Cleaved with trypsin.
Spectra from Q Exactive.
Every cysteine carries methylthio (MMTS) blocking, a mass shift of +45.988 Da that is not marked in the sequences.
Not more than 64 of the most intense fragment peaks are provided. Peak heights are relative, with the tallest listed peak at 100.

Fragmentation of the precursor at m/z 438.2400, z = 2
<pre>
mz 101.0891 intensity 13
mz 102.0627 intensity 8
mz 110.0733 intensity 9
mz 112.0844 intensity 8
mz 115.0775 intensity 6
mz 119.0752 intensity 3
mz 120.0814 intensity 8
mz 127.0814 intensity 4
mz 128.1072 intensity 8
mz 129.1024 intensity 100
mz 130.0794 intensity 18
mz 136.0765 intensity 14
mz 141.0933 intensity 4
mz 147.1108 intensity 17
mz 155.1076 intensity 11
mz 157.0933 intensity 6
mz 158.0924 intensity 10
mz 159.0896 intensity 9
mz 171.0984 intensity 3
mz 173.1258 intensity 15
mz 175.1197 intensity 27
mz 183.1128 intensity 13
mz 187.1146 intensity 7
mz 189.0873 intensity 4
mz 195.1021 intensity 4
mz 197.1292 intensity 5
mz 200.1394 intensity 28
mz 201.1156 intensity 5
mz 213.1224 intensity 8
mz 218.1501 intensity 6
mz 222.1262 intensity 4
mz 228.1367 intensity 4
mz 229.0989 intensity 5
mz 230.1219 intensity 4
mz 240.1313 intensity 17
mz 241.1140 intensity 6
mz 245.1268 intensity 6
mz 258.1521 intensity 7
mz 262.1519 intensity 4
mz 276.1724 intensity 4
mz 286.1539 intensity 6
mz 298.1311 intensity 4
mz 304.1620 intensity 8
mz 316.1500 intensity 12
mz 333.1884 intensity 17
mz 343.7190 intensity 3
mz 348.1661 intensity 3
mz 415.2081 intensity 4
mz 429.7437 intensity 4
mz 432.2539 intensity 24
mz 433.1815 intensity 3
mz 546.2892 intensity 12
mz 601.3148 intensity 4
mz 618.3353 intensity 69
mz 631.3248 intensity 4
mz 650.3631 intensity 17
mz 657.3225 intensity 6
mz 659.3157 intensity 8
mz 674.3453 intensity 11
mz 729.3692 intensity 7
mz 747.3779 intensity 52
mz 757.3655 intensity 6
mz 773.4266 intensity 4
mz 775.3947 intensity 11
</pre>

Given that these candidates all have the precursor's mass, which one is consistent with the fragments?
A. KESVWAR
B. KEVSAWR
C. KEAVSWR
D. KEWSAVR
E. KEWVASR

Candidate E.

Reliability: 0.99
What each peak is: y5 (618.3353); y6 (747.3779); y1 (175.1197); y4 (432.2539); y3 (333.1884); b2-H2O (240.1313); y1-NH3 (158.0924); imm W (159.0896); y6-H2O (729.3692); y2-NH3 (245.1268); b2-NH3 (241.1140); y2 (262.1519); y5-NH3 (601.3148)